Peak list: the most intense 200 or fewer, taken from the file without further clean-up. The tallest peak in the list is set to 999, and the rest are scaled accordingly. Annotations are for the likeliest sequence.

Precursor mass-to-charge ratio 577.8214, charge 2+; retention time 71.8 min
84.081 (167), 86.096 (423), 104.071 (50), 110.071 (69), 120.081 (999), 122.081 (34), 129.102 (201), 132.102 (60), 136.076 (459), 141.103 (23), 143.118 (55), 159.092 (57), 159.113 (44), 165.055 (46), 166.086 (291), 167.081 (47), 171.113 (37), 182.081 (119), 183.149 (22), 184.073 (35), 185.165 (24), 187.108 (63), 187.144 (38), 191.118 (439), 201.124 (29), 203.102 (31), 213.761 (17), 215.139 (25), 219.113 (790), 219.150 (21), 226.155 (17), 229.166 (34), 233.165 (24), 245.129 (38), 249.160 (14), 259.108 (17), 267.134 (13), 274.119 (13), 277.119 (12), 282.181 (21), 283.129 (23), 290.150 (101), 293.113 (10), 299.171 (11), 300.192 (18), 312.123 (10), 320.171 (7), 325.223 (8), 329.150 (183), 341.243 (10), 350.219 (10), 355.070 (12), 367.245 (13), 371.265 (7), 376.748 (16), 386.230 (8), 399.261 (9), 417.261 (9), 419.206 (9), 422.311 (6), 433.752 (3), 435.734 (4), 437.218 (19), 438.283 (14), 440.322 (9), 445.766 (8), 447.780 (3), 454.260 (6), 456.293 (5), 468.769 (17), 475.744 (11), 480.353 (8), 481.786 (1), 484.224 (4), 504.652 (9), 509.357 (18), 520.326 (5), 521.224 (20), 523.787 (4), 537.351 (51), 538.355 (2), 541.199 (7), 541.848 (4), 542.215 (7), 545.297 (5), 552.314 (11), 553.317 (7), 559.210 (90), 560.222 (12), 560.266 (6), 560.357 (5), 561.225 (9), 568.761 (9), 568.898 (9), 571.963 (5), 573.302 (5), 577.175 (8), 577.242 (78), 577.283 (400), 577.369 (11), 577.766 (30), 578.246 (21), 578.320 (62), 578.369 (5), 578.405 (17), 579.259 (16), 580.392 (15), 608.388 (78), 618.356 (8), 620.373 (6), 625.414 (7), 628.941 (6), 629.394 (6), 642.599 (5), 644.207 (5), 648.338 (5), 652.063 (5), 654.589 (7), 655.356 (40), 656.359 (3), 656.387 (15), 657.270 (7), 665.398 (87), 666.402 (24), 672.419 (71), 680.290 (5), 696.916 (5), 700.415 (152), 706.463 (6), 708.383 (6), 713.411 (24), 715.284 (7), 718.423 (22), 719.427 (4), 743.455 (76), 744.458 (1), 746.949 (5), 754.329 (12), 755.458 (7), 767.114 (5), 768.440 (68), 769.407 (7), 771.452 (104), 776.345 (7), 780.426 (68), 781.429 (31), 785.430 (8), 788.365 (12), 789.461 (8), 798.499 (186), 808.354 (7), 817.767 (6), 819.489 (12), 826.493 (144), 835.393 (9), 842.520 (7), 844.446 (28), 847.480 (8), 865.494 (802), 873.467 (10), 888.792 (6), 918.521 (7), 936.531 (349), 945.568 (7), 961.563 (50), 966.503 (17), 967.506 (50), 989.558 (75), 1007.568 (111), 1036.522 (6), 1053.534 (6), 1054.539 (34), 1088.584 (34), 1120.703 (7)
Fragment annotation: 166.09 y(1) +F, 329.15 y(2) +Y, 655.36 y(5) +RGI, 768.44 y(6) +L, 865.49 y(7) +P, 936.53 y(8) +A, 468.77 y(8) 2+, 1007.57 y(9) +A, 219.11 b(2) +FA, 290.15 b(3) +A, 656.39 b(6) +PLR, 713.41 b(7) +G, 826.49 b(8) +I, 989.56 b(9) +Y, 191.12 a(2), 798.50 a(8), 961.56 a(9), 143.12 internal-GI-CO, 171.11 internal-GI, 282.18 internal-APL, 367.25 internal-PLR, 438.28 internal-APLR, 537.35 internal-PLRGI, 700.42 internal-PLRGIY, 86.10 imm. L/I, 120.08 imm. F, 136.08 imm. Y, 538.36 internal-PLRGI isotope, 656.36 y(5) isotope
Candidate: FAAPLRGIYF - confident
Modifications: none
Chemical formula: C58H83N13O12
Monoisotopic mass: 1153.6284 Da
Precursor error: -0.1 ppm
Organism: Homo sapiens
Measured neutral mass: 1153.628 Da
Stretches of unproven order: none

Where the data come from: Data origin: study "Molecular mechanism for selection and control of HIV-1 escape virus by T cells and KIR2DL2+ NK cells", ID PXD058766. Species listed for the study: Homo sapiens and Human immunodeficiency virus 1. Conditions of this sample: strain: CD4.221-C*12:02; material: B lymphoblastoid cells; treatment: HIV-1 NL4-3 PolV472A infection; genotype: virus Pol V472A mutant; time: 3 days post infection; extract: HLA class I peptides (W6/32 immunoprecipitation); fraction: even fraction pool. No enzymatic digestion preceded the measurement of these peptides. Instrument used: Q Exactive HF.